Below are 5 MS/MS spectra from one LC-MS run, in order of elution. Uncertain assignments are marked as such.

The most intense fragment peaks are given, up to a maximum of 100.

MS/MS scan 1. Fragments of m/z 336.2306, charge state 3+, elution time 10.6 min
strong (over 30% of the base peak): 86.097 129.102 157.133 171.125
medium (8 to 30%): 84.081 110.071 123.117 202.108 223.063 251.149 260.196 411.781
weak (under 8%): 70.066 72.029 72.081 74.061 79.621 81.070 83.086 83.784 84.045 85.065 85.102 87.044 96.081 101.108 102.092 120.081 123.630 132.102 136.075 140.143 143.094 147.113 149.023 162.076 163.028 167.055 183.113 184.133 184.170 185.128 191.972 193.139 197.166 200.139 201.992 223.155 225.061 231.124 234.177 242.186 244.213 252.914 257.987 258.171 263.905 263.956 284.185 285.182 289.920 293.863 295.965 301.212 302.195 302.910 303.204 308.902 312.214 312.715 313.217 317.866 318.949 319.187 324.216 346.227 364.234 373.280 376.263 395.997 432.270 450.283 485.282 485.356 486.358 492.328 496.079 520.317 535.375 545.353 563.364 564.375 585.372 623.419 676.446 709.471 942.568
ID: ALAKHLIKI, 95%
Mods: none | Precursor error: +0.1 ppm | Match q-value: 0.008 | Protein match: EH domain-containing protein 4 (EHD4, Q9H223)
Peak labels: 84.081 imm. K-NH3, 86.097 imm. L/I, 101.108 imm. K, 110.071 imm. H, 132.102 y1, 157.133 a2, 185.128 b2, 242.186 y2-H2O, 260.196 y2, 312.214 y5²⁺, 364.234 int HLI, 373.280 y3, 376.263 y6²⁺, 411.781 y7²⁺, 450.283 int LAKH, 492.328 int KHLI, 623.419 y5

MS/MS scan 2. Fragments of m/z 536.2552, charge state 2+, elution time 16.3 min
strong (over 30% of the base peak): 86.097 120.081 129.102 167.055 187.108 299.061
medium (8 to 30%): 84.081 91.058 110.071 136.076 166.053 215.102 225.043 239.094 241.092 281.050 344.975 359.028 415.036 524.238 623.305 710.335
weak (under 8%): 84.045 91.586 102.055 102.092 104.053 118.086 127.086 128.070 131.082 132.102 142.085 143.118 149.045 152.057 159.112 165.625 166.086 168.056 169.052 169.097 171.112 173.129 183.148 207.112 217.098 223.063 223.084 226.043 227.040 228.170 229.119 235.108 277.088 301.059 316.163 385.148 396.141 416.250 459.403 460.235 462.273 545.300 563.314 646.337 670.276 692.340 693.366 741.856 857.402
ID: DVFSVKTEM(ox), 85%
Mods: oxidation on M9 | Precursor error: +0.4 ppm | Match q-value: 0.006 | Protein match: Translin-associated protein X (TSNAX, Q99598)
Peak labels: 84.045 imm. E-H2O, 84.081 imm. K-NH3, 102.055 imm. E, 104.053 imm. M, 120.081 imm. F, 166.053 y1, 187.108 a2, 215.102 b2, 277.088 y2-H2O, 396.141 y3, 416.250 int SVKT, 462.273 int FSVK, 524.238 y4, 623.305 y5, 646.337 y6-CH4SO, 710.335 y6, 857.402 y7

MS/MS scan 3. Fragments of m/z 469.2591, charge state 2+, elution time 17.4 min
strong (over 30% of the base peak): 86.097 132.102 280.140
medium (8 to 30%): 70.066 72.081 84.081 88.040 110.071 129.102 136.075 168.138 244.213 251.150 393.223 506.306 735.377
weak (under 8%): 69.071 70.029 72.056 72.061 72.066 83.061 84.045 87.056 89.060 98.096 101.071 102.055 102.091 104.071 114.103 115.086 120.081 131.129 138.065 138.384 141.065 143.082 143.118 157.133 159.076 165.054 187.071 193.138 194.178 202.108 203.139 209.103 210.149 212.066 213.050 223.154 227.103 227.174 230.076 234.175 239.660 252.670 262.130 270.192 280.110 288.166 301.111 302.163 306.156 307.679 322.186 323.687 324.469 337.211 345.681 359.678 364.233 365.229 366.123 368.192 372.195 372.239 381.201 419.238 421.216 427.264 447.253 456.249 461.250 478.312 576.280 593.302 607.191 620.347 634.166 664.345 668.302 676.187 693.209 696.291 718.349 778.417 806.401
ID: AAHLLNDAL, 95%
Mods: none | Precursor error: +0.8 ppm | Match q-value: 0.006
Peak labels: 86.097 imm. L/I, 87.056 imm. N, 88.040 imm. D, 110.071 imm. H, 115.086 a2, 132.102 y1, 143.082 b2, 159.076 int DA-CO, 187.071 int DA, 203.139 y2, 209.103 int AH, 223.154 int HL-CO, 227.174 int LL, 230.076 int ND, 251.150 int HL, 262.130 b3-H2O, 280.140 b3, 301.111 int NDA, 302.163 b6-NH3²⁺, 322.186 int AHL, 359.678 b7-NH3²⁺, 364.233 int HLL, 365.229 a4, 368.192 b7²⁺, 393.223 b4, 478.312 a5, 506.306 b5, 620.347 b6, 718.349 b7-NH3, 735.377 b7

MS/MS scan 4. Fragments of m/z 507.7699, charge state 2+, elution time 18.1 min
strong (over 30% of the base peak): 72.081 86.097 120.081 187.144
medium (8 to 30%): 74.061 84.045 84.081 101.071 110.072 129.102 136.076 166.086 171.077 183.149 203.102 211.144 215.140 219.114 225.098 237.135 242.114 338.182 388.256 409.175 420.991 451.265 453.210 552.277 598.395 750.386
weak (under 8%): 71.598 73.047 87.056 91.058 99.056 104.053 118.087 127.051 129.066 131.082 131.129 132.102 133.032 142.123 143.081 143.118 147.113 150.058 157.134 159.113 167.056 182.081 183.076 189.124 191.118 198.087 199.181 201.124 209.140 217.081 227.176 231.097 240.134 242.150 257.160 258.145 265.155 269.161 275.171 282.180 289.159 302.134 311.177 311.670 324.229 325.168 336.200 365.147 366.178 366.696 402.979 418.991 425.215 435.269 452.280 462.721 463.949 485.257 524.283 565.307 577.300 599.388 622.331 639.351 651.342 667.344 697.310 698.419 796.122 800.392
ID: SHILNGQVF, 85%
Mods: none | Precursor error: -4.1 ppm | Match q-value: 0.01 | Protein match: Integral membrane protein GPR137 (GPR137, Q96N19)
Peak labels: 72.081 imm. V, 84.045 imm. Q-NH3, 86.097 imm. L/I, 87.056 imm. N, 101.071 imm. Q, 110.072 imm. H, 120.081 imm. F, 166.086 y1, 225.098 b2, 265.155 y2, 311.670 b6²⁺, 338.182 b3, 366.696 b7-H2O²⁺, 451.265 b4, 565.307 b5, 622.331 b6, 750.386 b7

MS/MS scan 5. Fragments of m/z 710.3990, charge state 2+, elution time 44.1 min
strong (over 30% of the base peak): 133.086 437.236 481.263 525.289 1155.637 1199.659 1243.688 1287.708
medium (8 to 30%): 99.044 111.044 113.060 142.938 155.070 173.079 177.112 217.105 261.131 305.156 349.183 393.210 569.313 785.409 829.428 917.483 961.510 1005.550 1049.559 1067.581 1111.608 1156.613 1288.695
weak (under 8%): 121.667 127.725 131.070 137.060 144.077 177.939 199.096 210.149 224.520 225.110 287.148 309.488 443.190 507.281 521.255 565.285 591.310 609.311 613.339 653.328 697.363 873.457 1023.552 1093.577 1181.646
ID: no confident match

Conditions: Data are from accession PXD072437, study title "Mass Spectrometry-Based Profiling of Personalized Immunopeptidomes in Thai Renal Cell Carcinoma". This one is from Homo sapiens. The sample: material: kidney tumour tissue; clinical group: renal cell carcinoma; extract: HLA class I immunopeptides (W6/32 immunoprecipitation); fraction: 3. Peptides analyzed as is, no protease digest. Which instrument? Q Exactive HF.